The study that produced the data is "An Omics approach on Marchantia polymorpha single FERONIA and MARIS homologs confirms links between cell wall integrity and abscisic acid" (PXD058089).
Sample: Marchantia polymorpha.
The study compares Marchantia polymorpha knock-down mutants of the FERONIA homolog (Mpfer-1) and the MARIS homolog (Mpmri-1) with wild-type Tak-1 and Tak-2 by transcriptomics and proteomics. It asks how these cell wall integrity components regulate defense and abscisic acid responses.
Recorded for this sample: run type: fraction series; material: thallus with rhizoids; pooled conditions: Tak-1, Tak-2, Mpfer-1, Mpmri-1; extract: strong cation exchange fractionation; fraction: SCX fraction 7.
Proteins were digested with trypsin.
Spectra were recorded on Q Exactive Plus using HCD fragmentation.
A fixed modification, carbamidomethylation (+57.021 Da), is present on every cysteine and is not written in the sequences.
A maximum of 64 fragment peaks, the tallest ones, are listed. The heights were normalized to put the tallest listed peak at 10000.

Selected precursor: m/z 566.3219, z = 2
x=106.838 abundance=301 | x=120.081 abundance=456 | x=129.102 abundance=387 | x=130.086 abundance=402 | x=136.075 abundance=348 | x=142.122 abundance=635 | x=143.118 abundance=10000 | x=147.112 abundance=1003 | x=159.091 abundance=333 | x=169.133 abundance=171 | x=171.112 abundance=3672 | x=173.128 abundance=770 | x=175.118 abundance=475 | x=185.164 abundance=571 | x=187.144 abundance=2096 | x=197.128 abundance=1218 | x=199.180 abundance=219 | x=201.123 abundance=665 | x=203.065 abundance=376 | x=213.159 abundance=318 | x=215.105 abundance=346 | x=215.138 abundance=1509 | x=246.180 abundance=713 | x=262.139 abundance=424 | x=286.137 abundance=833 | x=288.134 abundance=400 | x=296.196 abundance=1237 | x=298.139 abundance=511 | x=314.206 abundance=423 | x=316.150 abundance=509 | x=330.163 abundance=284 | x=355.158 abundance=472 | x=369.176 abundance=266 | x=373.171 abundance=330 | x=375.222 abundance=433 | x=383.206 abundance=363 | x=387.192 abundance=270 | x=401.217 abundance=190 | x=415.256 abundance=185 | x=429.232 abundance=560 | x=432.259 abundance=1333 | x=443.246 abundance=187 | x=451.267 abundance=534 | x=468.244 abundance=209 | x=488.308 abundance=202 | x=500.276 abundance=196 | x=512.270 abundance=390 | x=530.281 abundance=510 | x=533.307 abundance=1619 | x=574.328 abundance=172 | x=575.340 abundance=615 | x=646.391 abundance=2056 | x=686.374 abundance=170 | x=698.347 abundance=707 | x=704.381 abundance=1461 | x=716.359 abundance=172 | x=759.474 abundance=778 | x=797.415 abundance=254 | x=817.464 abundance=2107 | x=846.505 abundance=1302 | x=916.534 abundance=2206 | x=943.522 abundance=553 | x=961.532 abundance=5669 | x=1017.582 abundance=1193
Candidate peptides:
- AVDSLLTWVK	almost certain
PTMs: none | Theoretical neutral mass: 1130.6336 Da | Intensity explained: 61% | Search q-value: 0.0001 | Protein: Ribosomal L1 domain-containing protein 1 (Mp_1g11260, A0AAF6ANY6)
Identified fragments: 147.112 [y1], 246.180 [y2], 432.259 [y3], 533.307 [y4], 646.391 [y5], 759.474 [y6], 846.505 [y7], 961.532 [y8], 171.112 [b2], 286.137 [b3], 373.171 [b4], 129.102 [y1-H2O], 130.086 [y1-NH3], 943.522 [y8-H2O], 355.158 [b4-H2O], 468.244 [b5-H2O], 143.118 [a2], 173.128 [internal-SL-CO], 201.123 [internal-SL], 203.065 [internal-DS], 288.134 [internal-TW], 298.139 [internal-DSL-H2O], 316.150 [internal-DSL], 383.206 [internal-LTW-H2O], 401.217 [internal-LTW], 415.256 [internal-SLLT], 429.232 [internal-DSLL], 159.091 [immonium W]
Probably co-isolated: ITVIESLLDK [z=2] - 215.138 [b2], 262.139 [y2], 314.206 [b3], 375.222 [y3], 488.308 [y4], 575.340 [y5], 704.381 [y6], 817.464 [y7], 916.534 [y8], 1017.582 [y9]